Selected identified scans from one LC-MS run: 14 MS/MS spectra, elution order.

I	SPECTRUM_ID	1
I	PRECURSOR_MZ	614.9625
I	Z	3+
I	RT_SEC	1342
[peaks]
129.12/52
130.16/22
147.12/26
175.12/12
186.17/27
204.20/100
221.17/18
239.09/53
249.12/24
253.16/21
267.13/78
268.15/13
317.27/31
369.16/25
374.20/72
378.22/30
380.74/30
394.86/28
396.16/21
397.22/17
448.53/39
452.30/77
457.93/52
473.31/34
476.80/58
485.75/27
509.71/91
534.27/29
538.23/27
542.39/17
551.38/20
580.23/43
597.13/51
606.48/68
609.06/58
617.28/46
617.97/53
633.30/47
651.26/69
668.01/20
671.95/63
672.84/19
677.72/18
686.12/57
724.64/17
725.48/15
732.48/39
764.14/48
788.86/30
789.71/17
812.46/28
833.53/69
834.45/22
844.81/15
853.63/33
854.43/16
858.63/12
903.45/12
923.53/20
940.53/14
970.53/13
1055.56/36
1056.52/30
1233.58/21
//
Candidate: HEELAAHDQSDHVGLGK [high]
What each peak is: y1-H2O = 129.12 | y1 = 147.12 | y2-H2O = 186.17 | y2 = 204.20 | a2 = 239.09 | b2-H2O = 249.12 | b2 = 267.13 | y3 = 317.27 | y4 = 374.20 | b7^2 = 394.86 | b3 = 396.16 | b8^2 = 452.30 | b12^3 = 457.93 | y5 = 473.31 | b14^3 = 509.71 | b5 = 580.23 | y11^2 = 597.13 | parent-H2O^3 = 609.06 | b11^2 = 617.28 | b6-H2O = 633.30 | b6 = 651.26 | y13^2 = 668.01 | b12^2 = 686.12 | y14^2 = 724.64 | b14^2 = 764.14 | y15^2 = 788.86 | y8 = 812.46 | y16^2 = 853.63 | b8 = 903.45 | y9 = 940.53 | y10 = 1055.56 | y10+i = 1056.52 | b11 = 1233.58

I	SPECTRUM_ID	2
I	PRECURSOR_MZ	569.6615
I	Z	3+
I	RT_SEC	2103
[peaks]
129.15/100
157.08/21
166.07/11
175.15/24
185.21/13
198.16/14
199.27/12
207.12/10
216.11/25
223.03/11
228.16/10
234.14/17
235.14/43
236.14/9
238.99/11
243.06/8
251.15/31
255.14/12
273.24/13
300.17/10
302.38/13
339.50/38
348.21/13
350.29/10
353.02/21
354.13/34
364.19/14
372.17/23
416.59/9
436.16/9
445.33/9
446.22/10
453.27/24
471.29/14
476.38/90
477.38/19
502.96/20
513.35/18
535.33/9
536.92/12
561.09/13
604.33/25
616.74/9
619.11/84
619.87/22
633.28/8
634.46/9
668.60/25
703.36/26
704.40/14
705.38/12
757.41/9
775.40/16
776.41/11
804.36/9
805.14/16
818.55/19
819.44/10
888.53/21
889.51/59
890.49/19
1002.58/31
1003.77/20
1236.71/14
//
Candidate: VGSKVPHLADVKPFGR [high]
What each peak is: a2 = 129.15 | b2 = 157.08 | y1 = 175.15 | a3 = 216.11 | b4-H2O = 354.13 | b4 = 372.17 | y8^2 or b9^2 = 445.33 | y12^3 = 446.22 | b5-H2O = 453.27 | b5 = 471.29 | y4 = 476.38 | y4+i = 477.38 | b10^2 = 502.96 | y15^3 = 536.92 | y5 = 604.33 | y11^2 = 619.11 | y12^2 = 668.60 | y6 = 703.36 | y6+i = 704.40 | y15^2 = 804.36 | y7 or b8 = 818.55 | y8 or b9 = 889.51 | y9 = 1002.58 | y9+i = 1003.77 | y11 = 1236.71

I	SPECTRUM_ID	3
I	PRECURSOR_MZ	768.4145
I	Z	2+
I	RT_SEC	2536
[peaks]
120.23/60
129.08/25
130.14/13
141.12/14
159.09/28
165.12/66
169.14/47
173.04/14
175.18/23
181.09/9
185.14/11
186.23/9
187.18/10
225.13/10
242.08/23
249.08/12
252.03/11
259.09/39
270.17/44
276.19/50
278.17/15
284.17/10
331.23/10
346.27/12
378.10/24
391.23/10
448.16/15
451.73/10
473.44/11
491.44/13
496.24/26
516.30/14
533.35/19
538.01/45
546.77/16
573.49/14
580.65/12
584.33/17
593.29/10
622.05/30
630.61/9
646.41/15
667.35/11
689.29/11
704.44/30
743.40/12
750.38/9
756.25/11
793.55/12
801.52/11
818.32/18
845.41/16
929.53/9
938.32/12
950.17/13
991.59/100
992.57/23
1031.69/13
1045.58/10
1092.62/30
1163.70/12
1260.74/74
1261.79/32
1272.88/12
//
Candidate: FQPATPTFLNSGKK [high]
What each peak is: b2-NH3 = 259.09 | b2 = 276.19 | y5-NH3 = 516.30 | y5 = 533.35 | y10-H2O^2 = 538.01 | y6 = 646.41 | b7 = 743.40 | y7 = 793.55 | y9 = 991.59 | y9+i = 992.57 | y10 = 1092.62 | y11 = 1163.70 | y12 = 1260.74 | y12+i = 1261.79

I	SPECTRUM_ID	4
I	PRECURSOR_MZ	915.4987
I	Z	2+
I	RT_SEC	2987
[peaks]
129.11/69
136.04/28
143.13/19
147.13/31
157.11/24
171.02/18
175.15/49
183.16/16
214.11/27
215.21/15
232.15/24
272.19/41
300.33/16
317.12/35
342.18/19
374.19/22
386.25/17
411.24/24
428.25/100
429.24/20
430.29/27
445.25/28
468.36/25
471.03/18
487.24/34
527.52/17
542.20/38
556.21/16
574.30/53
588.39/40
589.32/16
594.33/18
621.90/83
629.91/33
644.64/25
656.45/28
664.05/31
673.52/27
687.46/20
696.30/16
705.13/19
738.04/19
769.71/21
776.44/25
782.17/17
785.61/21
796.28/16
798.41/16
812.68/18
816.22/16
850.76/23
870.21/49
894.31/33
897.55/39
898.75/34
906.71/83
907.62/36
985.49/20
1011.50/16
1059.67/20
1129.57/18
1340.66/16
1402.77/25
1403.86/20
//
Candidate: KASVSDITVC[+57.0215]ILDRPR [high]
What each peak is: y1-H2O = 157.11 | y1 = 175.15 | b2-NH3 = 183.16 | y2 = 272.19 | b4 = 386.25 | y3-NH3 = 411.24 | y3 = 428.25 | y3+i = 429.24 | a5 = 445.25 | b6 = 588.39 | b6+i = 589.32 | y10^2 = 621.90 | y5 = 656.45 | y14^2 = 816.22 | parent-H2O^2 = 906.71 | y9 = 1129.57 | b13 = 1402.77 | b13+i = 1403.86

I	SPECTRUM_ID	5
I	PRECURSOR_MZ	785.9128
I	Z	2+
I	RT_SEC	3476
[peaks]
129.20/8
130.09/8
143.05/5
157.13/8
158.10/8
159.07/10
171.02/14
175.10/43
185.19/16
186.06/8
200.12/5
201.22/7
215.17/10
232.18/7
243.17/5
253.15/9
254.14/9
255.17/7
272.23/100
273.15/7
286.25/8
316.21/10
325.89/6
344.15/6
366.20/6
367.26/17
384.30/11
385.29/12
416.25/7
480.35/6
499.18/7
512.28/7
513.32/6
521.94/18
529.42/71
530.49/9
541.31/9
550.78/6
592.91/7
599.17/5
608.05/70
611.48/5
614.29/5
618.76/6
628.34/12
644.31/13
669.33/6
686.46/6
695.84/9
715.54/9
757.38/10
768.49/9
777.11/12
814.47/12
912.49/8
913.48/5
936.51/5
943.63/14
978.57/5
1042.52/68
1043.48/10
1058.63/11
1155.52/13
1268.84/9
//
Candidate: VAADRDEVADILAGR [high]
What each peak is: a2 = 143.05 | y1-H2O = 157.13 | b2 = 171.02 | y1 = 175.10 | y2-NH3 = 215.17 | y2 = 232.18 | y3-NH3 = 286.25 | y4 = 416.25 | y5-NH3 = 512.28 | b5 = 513.32 | b10^2 = 521.94 | y5 = 529.42 | y5+i = 530.49 | y11^2 = 608.05 | b6 = 628.34 | y6 = 644.31 | y7 = 715.54 | b7 = 757.38 | parent-H2O^2 = 777.11 | y8 = 814.47 | y9 = 943.63 | b10 = 1042.52 | b10+i = 1043.48 | y10 = 1058.63 | b11 = 1155.52

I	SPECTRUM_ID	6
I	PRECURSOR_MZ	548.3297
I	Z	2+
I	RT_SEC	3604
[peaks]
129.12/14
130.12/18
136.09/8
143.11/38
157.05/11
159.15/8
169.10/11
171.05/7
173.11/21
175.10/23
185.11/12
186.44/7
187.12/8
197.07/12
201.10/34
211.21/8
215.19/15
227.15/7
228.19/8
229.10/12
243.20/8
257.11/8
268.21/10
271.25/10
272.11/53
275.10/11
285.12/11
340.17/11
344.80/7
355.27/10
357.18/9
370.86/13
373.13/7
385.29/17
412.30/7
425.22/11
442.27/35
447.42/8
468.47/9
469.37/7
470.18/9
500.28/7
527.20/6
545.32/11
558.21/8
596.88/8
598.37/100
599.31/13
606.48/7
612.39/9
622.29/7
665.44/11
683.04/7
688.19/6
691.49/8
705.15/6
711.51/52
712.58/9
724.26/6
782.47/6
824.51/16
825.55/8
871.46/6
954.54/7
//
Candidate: AAELLGVPVAR [high]
What each peak is: b2 = 143.11 | y1-H2O = 157.05 | y1 = 175.10 | y2-H2O = 228.19 | y2-NH3 = 229.10 | y5^2 = 271.25 | b3 = 272.11 | a4 = 357.18 | b4 = 385.29 | y4-NH3 = 425.22 | y4 = 442.27 | y6 = 598.37 | y6+i = 599.31 | y7 = 711.51 | y7+i = 712.58 | y8 = 824.51 | y8+i = 825.55

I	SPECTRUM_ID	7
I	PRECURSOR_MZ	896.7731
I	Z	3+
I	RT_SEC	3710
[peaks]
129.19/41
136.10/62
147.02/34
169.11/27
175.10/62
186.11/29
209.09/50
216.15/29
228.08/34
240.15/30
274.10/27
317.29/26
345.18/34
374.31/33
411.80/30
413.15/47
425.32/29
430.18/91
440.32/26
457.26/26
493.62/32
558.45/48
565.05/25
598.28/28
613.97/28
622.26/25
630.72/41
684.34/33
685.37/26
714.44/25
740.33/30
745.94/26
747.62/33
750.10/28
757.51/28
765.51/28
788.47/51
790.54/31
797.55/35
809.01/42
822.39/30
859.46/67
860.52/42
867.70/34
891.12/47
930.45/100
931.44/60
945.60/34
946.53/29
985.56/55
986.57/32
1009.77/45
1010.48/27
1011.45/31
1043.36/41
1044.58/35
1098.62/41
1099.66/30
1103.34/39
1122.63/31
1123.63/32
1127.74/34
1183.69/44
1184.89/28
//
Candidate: HAIGADSLGYISQQGM[+15.9949]IAATEQPASR [high]
What each peak is: immonium Y = 136.10 | y1 = 175.10 | b2 = 209.09 | b9^2 = 411.80 | y4 = 430.18 | y5 = 558.45 | b6 = 565.05 | b15^2 = 750.10 | b8 = 765.51 | y7 = 788.47 | b9 = 822.39 | y8 = 859.46 | y8+i = 860.52 | parent-H2O^3 = 891.12 | y9 = 930.45 | y9+i = 931.44 | b10 = 985.56 | b10+i = 986.57 | y19-NH3^2 or y19-H2O^2 = 1010.48 | y10 = 1043.36 | b11 = 1098.62 | b11+i = 1099.66

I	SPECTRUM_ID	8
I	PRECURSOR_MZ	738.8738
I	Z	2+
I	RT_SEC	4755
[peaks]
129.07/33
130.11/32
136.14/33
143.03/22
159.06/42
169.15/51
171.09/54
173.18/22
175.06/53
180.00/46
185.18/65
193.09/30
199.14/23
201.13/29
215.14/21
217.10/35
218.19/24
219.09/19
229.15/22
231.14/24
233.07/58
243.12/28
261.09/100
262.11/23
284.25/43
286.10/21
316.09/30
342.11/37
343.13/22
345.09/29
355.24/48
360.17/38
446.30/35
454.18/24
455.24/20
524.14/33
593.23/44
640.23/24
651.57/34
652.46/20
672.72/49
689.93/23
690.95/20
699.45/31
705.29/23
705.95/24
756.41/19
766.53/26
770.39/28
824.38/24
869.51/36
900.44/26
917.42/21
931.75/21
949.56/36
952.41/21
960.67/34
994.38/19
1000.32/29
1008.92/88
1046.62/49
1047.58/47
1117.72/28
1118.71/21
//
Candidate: EMVAPADAVFLDAK [high]
What each peak is: y1-H2O = 129.07 | y2-NH3 = 201.13 | y2 = 218.19 | a2 = 233.07 | b2-H2O = 243.12 | b2 = 261.09 | b3-H2O = 342.11 | b3 = 360.17 | y4 = 446.30 | y10^2 = 524.14 | y5 = 593.23 | y9 = 949.56 | y10 = 1046.62 | y11 = 1117.72 | y11+i = 1118.71

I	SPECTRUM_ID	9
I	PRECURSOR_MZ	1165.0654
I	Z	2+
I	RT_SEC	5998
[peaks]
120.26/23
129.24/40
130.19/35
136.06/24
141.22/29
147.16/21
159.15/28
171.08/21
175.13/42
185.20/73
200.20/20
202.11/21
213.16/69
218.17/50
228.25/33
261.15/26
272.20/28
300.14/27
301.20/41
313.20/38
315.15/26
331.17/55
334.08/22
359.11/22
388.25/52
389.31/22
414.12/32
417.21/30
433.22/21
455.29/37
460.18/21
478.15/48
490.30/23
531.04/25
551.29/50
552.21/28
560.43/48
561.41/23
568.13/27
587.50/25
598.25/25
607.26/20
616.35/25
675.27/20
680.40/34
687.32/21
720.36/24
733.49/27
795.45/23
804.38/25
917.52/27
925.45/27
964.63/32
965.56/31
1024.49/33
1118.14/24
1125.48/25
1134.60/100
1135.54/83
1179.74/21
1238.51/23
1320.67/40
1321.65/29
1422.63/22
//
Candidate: VLFGGTDFATGEPIEDEYGLAK [high]
What each peak is: immonium Y = 136.06 | y1 = 147.16 | a2 = 185.20 | y2-H2O = 200.20 | b2 = 213.16 | y2 = 218.17 | y3-H2O = 313.20 | y3 = 331.17 | y4 = 388.25 | b4 = 417.21 | y5 = 551.29 | y6 = 680.40 | y7 = 795.45 | y10 = 1134.60 | y10+i = 1135.54 | y12 = 1320.67 | y12+i = 1321.65

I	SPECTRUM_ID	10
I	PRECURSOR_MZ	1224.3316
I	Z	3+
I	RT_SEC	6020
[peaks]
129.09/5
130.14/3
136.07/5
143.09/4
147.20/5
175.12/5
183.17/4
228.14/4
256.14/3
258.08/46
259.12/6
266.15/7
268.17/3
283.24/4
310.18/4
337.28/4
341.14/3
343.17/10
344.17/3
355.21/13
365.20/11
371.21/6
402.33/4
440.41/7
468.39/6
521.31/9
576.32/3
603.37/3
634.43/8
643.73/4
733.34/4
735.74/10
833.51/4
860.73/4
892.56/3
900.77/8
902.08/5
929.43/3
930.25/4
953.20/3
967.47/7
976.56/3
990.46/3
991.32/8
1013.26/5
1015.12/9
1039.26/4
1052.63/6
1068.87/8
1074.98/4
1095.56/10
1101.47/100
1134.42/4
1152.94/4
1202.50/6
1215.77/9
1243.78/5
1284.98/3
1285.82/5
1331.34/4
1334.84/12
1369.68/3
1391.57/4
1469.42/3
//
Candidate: AADLPPAVGVLVEYQAGDADKGKEAAHAVALQIAALK [fairly high]
What each peak is: immonium Y = 136.07 | b2 = 143.09 | y1 = 147.20 | b3 = 258.08 | a4 = 343.17 | b4 = 371.21 | y4 = 402.33 | b5 = 468.39 | b8 = 735.74 | y19^2 = 953.20 | y21^2 = 1039.26 | y32^3 = 1068.87 | b13-NH3 = 1215.77 | y25^2 = 1284.98

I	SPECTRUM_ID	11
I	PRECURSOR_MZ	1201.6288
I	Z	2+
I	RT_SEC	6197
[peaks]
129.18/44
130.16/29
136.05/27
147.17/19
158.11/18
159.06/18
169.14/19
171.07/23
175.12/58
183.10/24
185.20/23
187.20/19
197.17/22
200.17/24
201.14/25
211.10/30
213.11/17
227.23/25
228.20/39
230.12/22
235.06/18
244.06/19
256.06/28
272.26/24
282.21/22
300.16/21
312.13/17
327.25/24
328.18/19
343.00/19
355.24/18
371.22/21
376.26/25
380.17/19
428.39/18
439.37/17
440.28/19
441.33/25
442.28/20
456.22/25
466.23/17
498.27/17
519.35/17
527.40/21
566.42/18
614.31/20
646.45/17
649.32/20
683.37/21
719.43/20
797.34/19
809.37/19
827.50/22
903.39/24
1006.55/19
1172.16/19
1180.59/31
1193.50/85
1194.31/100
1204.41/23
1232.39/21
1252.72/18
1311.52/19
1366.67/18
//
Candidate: RVAEFLGFTEVFTSVGQVYPR [fairly high]
What each peak is: a1 = 129.18 | immonium Y = 136.05 | y1-NH3 = 158.11 | y1 = 175.12 | a2 = 228.20 | b2 = 256.06 | y2 = 272.26 | b3 = 327.25 | b4 = 456.22 | y6 = 719.43 | b8-NH3 = 903.39 | y9 = 1006.55 | parent-NH3^2 = 1193.50 | y11 = 1252.72

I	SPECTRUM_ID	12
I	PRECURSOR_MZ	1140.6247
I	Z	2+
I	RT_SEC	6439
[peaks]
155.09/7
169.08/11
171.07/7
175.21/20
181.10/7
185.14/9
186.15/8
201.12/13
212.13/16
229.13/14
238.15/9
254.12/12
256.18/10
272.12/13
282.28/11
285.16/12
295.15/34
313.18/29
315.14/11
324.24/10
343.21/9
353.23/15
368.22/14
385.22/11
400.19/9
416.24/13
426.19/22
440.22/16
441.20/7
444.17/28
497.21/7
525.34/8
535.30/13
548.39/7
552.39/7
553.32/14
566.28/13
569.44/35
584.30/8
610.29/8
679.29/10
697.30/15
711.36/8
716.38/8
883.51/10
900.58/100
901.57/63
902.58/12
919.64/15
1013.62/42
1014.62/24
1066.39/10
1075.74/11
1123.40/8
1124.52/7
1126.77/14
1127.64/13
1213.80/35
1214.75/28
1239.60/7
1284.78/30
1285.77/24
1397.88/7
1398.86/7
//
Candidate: MPGGTPSSPALASILPSFPALLR [high]
What each peak is: y1 = 175.21 | a2 = 201.12 | b2-NH3 = 212.13 | b2 = 229.13 | a4 = 315.14 | b4 = 343.21 | a5 = 416.24 | b5-H2O = 426.19 | b5 = 444.17 | y5-NH3 = 552.39 | y5 = 569.44 | b7-H2O = 610.29 | b8-H2O = 697.30 | y6 = 716.38 | b10 or y8-NH3 = 883.51 | y8 = 900.58 | y8+i = 901.57 | y9 = 1013.62 | y9+i = 1014.62 | y10 = 1126.77 | y11 = 1213.80 | y11+i = 1214.75 | a14 = 1239.60 | y12 = 1284.78 | y12+i = 1285.77 | y13 = 1397.88 | y13+i = 1398.86

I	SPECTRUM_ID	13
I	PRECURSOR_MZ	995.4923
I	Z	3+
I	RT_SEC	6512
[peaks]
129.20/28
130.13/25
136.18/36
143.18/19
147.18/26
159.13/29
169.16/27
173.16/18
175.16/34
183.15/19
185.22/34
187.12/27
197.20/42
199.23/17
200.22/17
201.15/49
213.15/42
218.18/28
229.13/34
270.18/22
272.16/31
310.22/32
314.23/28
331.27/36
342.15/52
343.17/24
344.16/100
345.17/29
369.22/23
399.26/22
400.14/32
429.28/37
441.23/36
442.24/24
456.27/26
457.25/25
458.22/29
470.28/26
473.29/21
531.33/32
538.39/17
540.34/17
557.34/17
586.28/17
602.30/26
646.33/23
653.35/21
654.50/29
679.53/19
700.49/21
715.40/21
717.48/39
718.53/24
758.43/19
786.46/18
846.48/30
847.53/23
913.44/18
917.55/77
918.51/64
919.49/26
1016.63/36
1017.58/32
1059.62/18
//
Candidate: LDDLPVLYELAAEAGGPDEVAEADAELAK [high]
What each peak is: y1-H2O = 129.20 | immonium Y = 136.18 | y1 = 147.18 | y2-H2O = 200.22 | a2 = 201.15 | y2 = 218.18 | b2 = 229.13 | y3-NH3 = 314.23 | y3 = 331.27 | b3 = 344.16 | y5 = 531.33 | y6 = 646.33 | b6 = 653.35 | y13^2 = 679.53 | y7 = 717.48 | y7+i = 718.53 | y8 = 846.48 | y9 = 917.55 | y10 = 1016.63

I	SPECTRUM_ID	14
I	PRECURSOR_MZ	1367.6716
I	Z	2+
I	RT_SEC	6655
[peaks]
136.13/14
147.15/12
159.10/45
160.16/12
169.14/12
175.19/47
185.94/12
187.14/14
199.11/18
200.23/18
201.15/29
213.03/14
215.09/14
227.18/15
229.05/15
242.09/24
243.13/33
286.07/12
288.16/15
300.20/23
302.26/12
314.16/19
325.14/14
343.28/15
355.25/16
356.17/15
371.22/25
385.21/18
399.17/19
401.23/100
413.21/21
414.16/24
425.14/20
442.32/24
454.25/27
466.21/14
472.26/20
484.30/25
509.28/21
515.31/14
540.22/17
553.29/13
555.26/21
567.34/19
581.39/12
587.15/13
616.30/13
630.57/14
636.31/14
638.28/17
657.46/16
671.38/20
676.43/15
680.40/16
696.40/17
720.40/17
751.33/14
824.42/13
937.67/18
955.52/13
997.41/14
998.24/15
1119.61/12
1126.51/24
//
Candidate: GAIELAWTLLTNPVEEGGYGFDPER [fairly high]
What each peak is: immonium Y = 136.13 | immonium W = 159.10 | y1 = 175.19 | b3 = 242.09 | a4 = 343.28 | b4 = 371.22 | y3 = 401.23 | b5-H2O = 466.21 | b5 = 484.30 | b6 = 555.26 | y6 = 720.40 | b8-H2O = 824.42 | b9 = 955.52 | y9 = 997.41 | y10 = 1126.51

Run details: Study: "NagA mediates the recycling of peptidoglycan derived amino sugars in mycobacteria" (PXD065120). The sample was taken from Mycolicibacterium smegmatis. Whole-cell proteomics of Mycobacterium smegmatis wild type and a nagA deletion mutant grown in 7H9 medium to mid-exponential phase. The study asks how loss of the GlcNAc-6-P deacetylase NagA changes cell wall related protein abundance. Digestion protease: trypsin. Spectra from Orbitrap Fusion. The fragment scans are low resolution (about ±0.5 m/z).